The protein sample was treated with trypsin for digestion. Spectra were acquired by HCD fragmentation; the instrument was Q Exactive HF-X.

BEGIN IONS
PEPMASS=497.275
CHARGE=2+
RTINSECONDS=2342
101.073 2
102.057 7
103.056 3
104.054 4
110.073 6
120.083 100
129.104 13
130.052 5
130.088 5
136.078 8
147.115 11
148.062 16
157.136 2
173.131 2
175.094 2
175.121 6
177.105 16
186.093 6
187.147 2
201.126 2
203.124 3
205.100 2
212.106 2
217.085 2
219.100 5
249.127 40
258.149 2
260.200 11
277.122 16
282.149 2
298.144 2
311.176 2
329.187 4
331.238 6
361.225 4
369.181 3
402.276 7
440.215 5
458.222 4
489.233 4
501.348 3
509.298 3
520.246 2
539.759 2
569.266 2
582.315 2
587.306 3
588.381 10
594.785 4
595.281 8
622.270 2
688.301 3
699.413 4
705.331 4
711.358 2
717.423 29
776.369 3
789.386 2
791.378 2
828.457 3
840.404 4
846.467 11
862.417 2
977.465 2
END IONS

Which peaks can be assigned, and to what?
y1 = 147.115; y2 = 260.200; y3 = 331.238; y4 = 402.276; y5 = 501.348; y6 = 588.381; y7 = 717.423; y8 = 846.467; b2 = 277.122; y1-H2O = 129.104; y1-NH3 = 130.088; y7-H2O = 699.413; y8-H2O = 828.457; a2 = 249.127; int. ES = 217.085; int. SVA = 258.149; int. SVAA = 329.187; imm. E = 102.057; imm. F = 120.083

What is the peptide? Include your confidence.
FEESVAAIK (99%)

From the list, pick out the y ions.
y1, y2, y3, y4, y5, y6, y7 and y8.

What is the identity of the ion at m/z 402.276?
m/z 402.276 = y4; the last 4 residues (AAIK), charge 1+.